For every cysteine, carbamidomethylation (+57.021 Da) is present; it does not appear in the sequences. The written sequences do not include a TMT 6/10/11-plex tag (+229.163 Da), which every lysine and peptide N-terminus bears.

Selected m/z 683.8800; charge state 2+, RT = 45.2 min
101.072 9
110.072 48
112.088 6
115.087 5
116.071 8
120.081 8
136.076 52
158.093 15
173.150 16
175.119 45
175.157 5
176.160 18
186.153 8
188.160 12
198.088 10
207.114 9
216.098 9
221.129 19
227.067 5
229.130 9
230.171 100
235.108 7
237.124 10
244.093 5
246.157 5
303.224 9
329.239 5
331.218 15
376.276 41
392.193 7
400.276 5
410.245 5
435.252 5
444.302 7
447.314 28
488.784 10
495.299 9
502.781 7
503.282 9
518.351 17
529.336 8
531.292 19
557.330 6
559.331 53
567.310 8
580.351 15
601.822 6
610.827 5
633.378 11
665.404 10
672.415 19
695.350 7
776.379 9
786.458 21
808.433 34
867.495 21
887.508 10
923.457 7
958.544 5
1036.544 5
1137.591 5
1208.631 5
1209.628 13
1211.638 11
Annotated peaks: y1 175.119 | y2 246.157 | y6 695.350 | y7 808.433 | y8 923.457 | y9 1036.544 | b1 331.218 | b2 444.302 | b3 559.331 | b4 672.415 | b5 786.458 | b6 887.508 | b7 958.544 | y1-NH3 158.093 | y2-NH3 229.130 | y3-NH3 392.193 | a1 303.224 | imm R-NH3 112.088 | imm Y 136.076 | cleaved tag 230.171
Leading candidate: TLDINTAYAR 0.99
PTMs: only the fixed ones
Chemical formula: C57[13C]4H100N15[15N]O19
Precursor mass error: -0.1 ppm
Bonds covered: 9 of 9
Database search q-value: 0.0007
Protein match: MICOS complex subunit Mic60 (Immt, Q8CAQ8)
Measured neutral mass: 1365.745 Da
Residues the ladder does not order: none

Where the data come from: The material is from Mus musculus. Sample details: material: skeletal muscle. Digestion was done with trypsin. Instrument of acquisition: Q Exactive HF.